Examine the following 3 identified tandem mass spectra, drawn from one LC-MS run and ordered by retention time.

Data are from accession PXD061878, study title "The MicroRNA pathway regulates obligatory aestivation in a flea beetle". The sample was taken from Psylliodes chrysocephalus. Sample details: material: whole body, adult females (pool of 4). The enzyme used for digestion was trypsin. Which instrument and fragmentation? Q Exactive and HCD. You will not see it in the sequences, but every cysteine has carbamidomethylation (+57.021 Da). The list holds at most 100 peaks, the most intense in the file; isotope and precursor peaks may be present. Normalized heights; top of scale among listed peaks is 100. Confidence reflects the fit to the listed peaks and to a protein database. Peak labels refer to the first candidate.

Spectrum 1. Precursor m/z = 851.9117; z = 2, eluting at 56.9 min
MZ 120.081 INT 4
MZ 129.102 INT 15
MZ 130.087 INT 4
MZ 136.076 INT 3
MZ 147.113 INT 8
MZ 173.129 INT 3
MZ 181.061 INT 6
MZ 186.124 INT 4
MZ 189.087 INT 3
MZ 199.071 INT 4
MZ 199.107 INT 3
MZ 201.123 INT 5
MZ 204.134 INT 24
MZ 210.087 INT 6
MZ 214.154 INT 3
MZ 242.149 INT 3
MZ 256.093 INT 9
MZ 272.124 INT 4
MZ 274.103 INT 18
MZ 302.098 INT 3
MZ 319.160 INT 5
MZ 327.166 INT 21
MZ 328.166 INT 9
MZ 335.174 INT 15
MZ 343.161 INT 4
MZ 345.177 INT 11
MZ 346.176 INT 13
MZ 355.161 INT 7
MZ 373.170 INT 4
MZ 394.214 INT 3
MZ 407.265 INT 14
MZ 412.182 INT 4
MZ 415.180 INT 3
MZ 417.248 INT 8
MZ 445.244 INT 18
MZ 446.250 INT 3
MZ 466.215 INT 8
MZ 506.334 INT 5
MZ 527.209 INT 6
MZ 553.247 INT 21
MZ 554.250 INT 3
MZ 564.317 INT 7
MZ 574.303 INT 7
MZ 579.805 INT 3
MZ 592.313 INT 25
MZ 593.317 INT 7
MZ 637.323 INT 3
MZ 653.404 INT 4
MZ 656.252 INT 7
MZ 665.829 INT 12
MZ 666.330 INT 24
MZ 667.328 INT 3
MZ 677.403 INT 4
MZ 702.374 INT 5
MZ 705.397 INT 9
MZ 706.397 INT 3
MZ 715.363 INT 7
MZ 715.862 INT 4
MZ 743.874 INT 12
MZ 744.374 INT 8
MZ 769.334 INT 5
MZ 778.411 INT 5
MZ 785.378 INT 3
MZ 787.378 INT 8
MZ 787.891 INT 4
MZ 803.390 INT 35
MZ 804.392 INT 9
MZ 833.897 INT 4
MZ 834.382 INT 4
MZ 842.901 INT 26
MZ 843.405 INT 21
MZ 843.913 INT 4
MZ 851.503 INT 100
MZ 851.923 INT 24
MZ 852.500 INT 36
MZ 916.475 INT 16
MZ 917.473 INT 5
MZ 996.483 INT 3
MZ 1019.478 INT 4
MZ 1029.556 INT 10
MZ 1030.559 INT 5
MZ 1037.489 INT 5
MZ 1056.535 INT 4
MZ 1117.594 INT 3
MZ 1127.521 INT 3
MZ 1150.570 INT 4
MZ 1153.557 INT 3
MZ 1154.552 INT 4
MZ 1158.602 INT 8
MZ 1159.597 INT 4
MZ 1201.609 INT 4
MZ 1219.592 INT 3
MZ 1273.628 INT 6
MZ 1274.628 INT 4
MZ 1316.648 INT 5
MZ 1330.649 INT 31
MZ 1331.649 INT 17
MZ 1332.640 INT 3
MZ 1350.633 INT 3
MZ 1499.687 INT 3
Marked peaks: y1 = 147.113, y2 = 204.134, y3 = 335.174, y4 = 466.215, y5 = 553.247, y6 = 666.330, y7 = 803.390, y8 = 916.475, y9 = 1029.556, y10 = 1158.602, y10^2 = 579.805, y11 = 1273.628, y11^2 = 637.323, y12 = 1330.649, y12^2 = 665.829, y13^2 = 715.363, y14^2 = 743.874, b3 = 274.103, b4 = 373.170, b10 = 1037.489, b11 = 1150.570, b14 = 1499.687, y1-H2O = 129.102, y1-NH3 = 130.087, y2-H2O = 186.124, y7-H2O = 785.378, b2-H2O = 199.071, b3-H2O = 256.093, b4-H2O = 355.161, b5-H2O = 412.182, b6-H2O = 527.209, b7-H2O = 656.252, b8-H2O = 769.334, b10-H2O = 1019.478, b12-H2O = 1219.592, b13-H2O = 1350.633, a2 = 189.087, a4 = 345.177, parent-H2O^2 = 842.901, int. LS-CO = 173.129, int. LS = 201.123, int. VGD = 272.124, int. GDE = 302.098, int. GDEL = 415.180, y5 M+1 = 554.250, y6 M+1 = 667.328, y13^2 M+1 = 715.862, y14^2 M+1 = 744.374, y7 M+1 = 804.392, parent-H2O^2 M+1 = 843.405, parent-H2O^2 M+2 = 843.913, y8 M+1 = 917.473, y9 M+1 = 1030.559, y10 M+1 = 1159.597, y11 M+1 = 1274.628, y12 M+1 = 1331.649
Rank 1: ESGVGDELIHLSMMGK
Estimated confidence: secure, 99%
Modifications: none; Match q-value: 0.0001; Residues the ladder does not order: E1-S2

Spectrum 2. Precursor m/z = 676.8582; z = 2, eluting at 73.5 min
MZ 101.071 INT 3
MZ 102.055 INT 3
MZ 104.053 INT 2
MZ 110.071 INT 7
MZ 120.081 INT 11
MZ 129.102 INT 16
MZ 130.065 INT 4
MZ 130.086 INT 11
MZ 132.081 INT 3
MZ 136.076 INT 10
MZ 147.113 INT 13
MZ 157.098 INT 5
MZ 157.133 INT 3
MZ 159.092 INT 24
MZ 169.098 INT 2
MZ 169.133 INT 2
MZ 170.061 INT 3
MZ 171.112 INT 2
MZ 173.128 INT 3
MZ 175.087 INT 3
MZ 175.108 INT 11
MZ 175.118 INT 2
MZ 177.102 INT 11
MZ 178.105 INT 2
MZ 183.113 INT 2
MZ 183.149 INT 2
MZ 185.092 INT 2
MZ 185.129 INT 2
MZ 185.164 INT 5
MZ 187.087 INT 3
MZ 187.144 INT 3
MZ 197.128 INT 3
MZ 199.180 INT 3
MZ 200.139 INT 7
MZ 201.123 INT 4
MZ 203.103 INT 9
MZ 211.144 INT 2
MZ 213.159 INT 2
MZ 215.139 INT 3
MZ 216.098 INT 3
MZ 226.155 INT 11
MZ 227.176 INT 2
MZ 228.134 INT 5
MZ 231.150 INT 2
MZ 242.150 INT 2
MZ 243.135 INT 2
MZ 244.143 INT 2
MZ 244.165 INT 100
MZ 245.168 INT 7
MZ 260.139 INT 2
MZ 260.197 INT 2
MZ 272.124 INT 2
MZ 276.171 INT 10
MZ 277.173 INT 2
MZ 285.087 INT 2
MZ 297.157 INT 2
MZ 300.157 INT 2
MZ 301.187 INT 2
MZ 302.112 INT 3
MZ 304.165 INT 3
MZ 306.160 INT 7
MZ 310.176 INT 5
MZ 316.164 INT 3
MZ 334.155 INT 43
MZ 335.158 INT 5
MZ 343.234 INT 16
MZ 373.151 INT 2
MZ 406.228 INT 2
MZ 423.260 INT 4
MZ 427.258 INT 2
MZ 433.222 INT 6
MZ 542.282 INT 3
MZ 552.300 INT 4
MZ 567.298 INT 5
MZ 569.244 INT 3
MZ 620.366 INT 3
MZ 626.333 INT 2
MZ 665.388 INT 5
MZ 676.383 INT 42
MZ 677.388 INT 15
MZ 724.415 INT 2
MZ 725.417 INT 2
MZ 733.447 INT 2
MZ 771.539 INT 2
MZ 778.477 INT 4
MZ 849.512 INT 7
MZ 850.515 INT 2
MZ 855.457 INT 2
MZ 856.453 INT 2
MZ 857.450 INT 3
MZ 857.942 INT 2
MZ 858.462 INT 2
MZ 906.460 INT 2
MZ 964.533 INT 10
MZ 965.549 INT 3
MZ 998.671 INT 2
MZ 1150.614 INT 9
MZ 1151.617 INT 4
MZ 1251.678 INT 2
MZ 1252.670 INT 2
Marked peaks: y1 = 147.113, y2 = 310.176, y3 = 423.260, y4 = 552.300, y5 = 665.388, y6 = 778.477, y7 = 849.512, y8 = 964.533, y9 = 1150.614, y10^2 = 626.333, b2 = 203.103, y1-H2O = 129.102, y1-NH3 = 130.086, y3-NH3 = 406.228, y9-NH3^2 = 567.298, b2-H2O = 185.092, a2 = 175.108, int. DAL = 300.157, int. WDA = 373.151, int. ALLE = 427.258, imm(E) = 102.055, imm(Y) = 136.076, imm(W) = 159.092, y7 M+1 = 850.515, y9 M+1 = 1151.617
Rank 1: TTWDALLEIYK
Estimated confidence: secure, 99%
Modifications: none; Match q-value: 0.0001; Residues the ladder does not order: none

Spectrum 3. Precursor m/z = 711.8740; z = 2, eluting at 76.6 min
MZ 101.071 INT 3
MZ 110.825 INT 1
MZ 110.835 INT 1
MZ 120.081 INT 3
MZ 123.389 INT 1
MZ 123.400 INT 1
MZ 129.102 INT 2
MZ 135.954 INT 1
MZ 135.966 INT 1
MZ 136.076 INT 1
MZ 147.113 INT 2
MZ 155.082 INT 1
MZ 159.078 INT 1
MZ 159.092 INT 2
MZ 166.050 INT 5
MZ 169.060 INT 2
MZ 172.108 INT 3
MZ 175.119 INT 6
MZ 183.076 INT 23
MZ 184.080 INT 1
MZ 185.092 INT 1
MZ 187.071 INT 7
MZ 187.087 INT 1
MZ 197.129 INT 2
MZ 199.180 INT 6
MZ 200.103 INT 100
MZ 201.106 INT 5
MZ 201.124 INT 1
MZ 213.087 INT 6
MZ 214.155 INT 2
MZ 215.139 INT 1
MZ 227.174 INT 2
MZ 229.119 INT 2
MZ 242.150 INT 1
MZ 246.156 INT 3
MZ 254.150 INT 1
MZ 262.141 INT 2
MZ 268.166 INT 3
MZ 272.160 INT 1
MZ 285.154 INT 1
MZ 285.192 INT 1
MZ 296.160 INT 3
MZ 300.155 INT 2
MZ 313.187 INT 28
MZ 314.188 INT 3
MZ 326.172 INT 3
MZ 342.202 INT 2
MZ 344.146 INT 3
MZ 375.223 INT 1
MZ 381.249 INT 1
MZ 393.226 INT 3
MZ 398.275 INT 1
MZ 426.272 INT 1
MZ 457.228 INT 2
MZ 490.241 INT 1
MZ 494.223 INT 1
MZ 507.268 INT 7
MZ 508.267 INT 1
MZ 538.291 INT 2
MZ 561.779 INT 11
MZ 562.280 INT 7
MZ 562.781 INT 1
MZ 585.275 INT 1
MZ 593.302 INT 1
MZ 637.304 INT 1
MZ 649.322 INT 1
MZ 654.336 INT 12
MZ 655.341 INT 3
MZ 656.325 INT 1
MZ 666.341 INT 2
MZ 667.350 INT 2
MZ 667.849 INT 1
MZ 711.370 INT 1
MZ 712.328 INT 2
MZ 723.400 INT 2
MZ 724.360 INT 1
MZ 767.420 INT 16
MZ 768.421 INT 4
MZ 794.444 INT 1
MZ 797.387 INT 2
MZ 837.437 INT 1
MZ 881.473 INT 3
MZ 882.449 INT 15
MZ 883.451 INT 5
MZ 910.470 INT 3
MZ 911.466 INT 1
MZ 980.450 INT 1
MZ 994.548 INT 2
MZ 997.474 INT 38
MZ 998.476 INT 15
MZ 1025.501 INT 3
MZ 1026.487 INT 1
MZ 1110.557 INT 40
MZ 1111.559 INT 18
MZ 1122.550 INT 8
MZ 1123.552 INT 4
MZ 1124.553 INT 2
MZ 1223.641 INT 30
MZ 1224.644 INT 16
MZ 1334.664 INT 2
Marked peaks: y1 = 175.119, y2 = 246.156, y3 = 393.226, y4 = 507.268, y5 = 654.336, y6 = 767.420, y7 = 882.449, y8 = 997.474, y9 = 1110.557, y10 = 1223.641, b2 = 200.103, b3 = 313.187, b4 = 426.272, b6 = 656.325, y4-NH3 = 490.241, y5-NH3 = 637.304, y8-NH3 = 980.450, y11-NH3 = 1334.664, y11-H2O^2 = 667.350, b2-NH3 = 183.076, b3-NH3 = 296.160, a2 = 172.108, a3 = 285.192, a4 = 398.275, int. II-CO = 199.180, int. ID-CO = 201.124, int. QI-CO = 214.155, int. II = 227.174, int. ID = 229.119, int. QI = 242.150, int. IID = 342.202, int. IDD = 344.146, int. IIDD = 457.228, imm(Q) = 101.071, imm(F) = 120.081, b2-NH3 M+1 = 184.080, b2 M+1 = 201.106, b3 M+1 = 314.188, y4 M+1 = 508.267, y5 M+1 = 655.341, y11-H2O^2 M+1 = 667.849, y6 M+1 = 768.421, y7 M+1 = 883.451, y8 M+1 = 998.476, y9 M+1 = 1111.559, y10 M+1 = 1224.644
Rank 1: AQIIDDLFNFAR
Estimated confidence: secure, 99%
Modifications: none; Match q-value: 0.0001; Residues the ladder does not order: A1-Q2